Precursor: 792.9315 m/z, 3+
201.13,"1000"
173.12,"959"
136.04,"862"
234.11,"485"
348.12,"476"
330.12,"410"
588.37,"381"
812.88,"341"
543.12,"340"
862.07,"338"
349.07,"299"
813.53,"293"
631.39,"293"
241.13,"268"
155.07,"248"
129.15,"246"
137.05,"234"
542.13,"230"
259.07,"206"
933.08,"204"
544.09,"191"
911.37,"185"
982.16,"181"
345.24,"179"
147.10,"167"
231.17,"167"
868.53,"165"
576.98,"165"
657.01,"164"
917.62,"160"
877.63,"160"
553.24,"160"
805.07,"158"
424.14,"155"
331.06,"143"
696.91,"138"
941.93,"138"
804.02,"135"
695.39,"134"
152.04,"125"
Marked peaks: nothing assigned
Call: unknown
Neutral mass: 2375.773 Da

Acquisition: Species of origin: Mus musculus. Note that the instrument was Orbitrap Fusion Lumos. Fragment m/z values are accurate only to about 0.5.